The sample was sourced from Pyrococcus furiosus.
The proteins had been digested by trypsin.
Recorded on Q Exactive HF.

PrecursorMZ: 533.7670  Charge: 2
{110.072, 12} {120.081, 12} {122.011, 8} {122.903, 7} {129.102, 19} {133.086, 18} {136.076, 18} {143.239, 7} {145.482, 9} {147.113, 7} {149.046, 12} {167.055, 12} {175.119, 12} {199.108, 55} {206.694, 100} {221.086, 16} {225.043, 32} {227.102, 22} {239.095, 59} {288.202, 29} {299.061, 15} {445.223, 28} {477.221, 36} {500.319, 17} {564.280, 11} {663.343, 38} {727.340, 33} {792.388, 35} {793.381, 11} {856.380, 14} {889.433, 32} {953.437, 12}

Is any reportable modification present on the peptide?
Yes. Modification list: oxidation on M5.

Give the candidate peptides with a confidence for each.
IPEYM(+15.99)ELR
Posterior probability: 0.99
Alternatives: none found

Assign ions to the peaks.
175.119 y1
288.202 y2
564.280 y4
727.340 y5
856.380 y6
953.437 y7
477.221 y7++
663.343 y5-CH4SO
792.388 y6-CH4SO
889.433 y7-CH4SO
445.223 y7-CH4SO++
136.076 Y immonium

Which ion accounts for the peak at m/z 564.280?
m/z 564.280 is labelled y4, which refers to the last 4 residues (MELR), charge 1+.

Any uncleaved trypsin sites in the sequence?
There are none.

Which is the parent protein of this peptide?
Toprim domain-containing protein (PF1867, Q8TZW0), residues 124 to 131.

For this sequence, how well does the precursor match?
m/z calculated: 533.7655. Resulting error: +2.8 ppm.